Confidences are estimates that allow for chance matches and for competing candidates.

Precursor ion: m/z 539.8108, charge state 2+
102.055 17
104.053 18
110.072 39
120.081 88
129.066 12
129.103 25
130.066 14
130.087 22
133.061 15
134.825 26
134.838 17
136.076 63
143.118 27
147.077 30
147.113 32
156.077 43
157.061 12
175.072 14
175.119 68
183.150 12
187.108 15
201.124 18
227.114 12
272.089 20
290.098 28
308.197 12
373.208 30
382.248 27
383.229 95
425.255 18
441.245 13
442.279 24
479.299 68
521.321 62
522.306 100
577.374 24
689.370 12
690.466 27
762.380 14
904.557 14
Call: SSDVLFLAVK
Confidence: 99%
Molecular formula: C50H83N11O15
Precursor error: +0.0 ppm
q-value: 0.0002
Organism: Gallus gallus
Neutral mass: 1077.607 Da
Residues the ladder does not order: F6-V9
Fragment annotation:
102.055 17 n/a
104.053 18 n/a
110.072 39 n/a
120.081 88 imm(F)
129.066 12 n/a
129.103 25 y1-H2O
130.066 14 n/a
130.087 22 y1-NH3
133.061 15 n/a
134.825 26 n/a
134.838 17 n/a
136.076 63 n/a
143.118 27 n/a
147.077 30 a2
147.113 32 y1
156.077 43 n/a
157.061 12 b2-H2O
175.072 14 b2
175.119 68 n/a
183.150 12 n/a
187.108 15 n/a
201.124 18 n/a
227.114 12 n/a
272.089 20 b3-H2O
290.098 28 b3
308.197 12 n/a
373.208 30 n/a
382.248 27 n/a
383.229 95 n/a
425.255 18 n/a
441.245 13 n/a
442.279 24 n/a
479.299 68 n/a
521.321 62 n/a
522.306 100 n/a
577.374 24 y5
689.370 12 n/a
690.466 27 y6
762.380 14 n/a
904.557 14 y8

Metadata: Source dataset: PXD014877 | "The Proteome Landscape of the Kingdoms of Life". Recorded for this sample: organism: Gallus gallus; fraction: high-pH fraction 7. Proteolysis was carried out with trypsin. Run on Q Exactive, fragmented with HCD.